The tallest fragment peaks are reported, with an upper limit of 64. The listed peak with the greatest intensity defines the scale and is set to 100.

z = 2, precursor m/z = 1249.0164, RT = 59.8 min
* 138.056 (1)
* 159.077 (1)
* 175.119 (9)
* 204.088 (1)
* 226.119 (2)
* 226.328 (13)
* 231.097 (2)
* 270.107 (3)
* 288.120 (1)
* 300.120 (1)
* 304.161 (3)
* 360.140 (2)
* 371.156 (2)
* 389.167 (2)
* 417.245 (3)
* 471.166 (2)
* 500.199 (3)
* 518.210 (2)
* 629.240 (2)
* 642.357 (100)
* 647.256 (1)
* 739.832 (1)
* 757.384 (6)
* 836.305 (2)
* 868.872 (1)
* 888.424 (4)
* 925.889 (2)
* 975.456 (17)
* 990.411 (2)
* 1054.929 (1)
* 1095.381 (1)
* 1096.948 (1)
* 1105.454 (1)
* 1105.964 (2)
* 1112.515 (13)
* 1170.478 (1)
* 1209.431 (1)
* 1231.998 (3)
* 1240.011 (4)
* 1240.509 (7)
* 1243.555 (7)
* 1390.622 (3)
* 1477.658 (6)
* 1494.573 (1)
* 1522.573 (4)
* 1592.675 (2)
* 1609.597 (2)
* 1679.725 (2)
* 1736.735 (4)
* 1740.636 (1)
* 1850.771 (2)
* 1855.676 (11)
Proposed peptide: ASETEENGSDSFMHSMDPQLER, probability 99%
Modified residues: none
Theoretical neutral mass: 2496.0169 Da
Explained intensity: 91%
Bonds covered: 19 of 21
From protein: Dynamin-1 (Dnm1, P21575)
Protein positions: 636-657
Organism: Rattus norvegicus
Residues the ladder does not order: A1-S2, P18-Q19
Ion assignments: 175.12 is y1 | 304.16 is y2 | 417.25 is y3 | 642.36 is y5 | 757.38 is y6 | 888.42 is y7 | 975.46 is y8 | 1112.52 is y9 | 1243.56 is y10 | 1390.62 is y11 | 1477.66 is y12 | 1592.68 is y13 | 1679.73 is y14 | 1736.74 is y15 | 868.87 is y15(2+) | 1850.77 is y16 | 925.89 is y16(2+) | 990.41 is y17(2+) | 1054.93 is y18(2+) | 1105.45 is y19(2+) | 159.08 is b2 | 288.12 is b3 | 389.17 is b4 | 518.21 is b5 | 647.26 is b6 | 1522.57 is b14 | 1609.60 is b15 | 1740.64 is b16 | 1855.68 is b17 | 1096.95 is y19-NH3(2+) | 270.11 is b3-H2O | 371.16 is b4-H2O | 500.20 is b5-H2O | 629.24 is b6-H2O | 1494.57 is a14 | 1240.01 is precursor-H2O(2+) | 1240.51 is precursor-NH3(2+) | 226.12 is PQ internal | 231.10 is ET internal | 360.14 is ETE internal | 471.17 is HSMD internal | 1105.96 is y19(2+) iso1

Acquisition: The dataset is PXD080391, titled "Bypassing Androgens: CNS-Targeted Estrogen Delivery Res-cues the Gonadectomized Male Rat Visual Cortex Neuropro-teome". The sample was prepared from Rattus norvegicus. Sample details: strain: Brown Norway; material: visual cortex; treatment: orchiectomy. The digesting enzyme was trypsin. MS instrument: Orbitrap Exploris 480.